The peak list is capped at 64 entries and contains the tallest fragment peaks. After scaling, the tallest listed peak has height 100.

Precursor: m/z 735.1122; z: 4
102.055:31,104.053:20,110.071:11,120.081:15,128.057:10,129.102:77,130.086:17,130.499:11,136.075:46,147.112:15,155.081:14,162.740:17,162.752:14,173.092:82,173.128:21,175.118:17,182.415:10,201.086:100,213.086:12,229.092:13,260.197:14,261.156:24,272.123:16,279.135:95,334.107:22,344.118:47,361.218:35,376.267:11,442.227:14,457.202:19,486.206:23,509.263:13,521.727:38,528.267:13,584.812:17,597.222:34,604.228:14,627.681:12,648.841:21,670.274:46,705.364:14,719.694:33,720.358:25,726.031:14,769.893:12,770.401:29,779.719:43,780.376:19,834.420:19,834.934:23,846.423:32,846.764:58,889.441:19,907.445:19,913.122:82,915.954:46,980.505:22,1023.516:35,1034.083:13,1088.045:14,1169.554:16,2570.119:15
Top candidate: AEAESLYQSKYEELQITAGRHGDSVR, firm, 99%
Elemental formula: C125H197N37O45 | Theoretical neutral mass: 2936.4264 Da | Precursor mass error: -2.3 ppm | Explained intensity: 46% | Bonds covered: 14 of 25 | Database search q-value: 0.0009 | Protein match: Keratin, type II cytoskeletal 1 (KRT1, P04264) | Species: Homo sapiens | Observed mass: 2936.420 Da
Identified fragments:
- 102.06: Imm-E
- 110.07: Imm-H
- 136.08: Imm-Y
- 173.09: a2+
- 175.12: y1+
- 201.09: b2+
- 272.12: b3+
- 361.22: y3+
- 442.23: y8++
- 528.27: y10++
- 584.81: y11++
- 648.84: y12++
- 769.89: y14++
- 779.72: y20+++
- 834.42: y15++
- 846.42: y22+++
- 846.76: y22+++ isotope
- 889.44: y23+++
- 907.45: y16-NH3++
- 913.12: y24+++
- 915.95: y16++
- 1023.52: y18++

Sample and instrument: organism=Homo sapiens. The proteins were cleaved with trypsin. Tandem mass spectra were obtained on Orbitrap Exploris 240 by means of HCD fragmentation.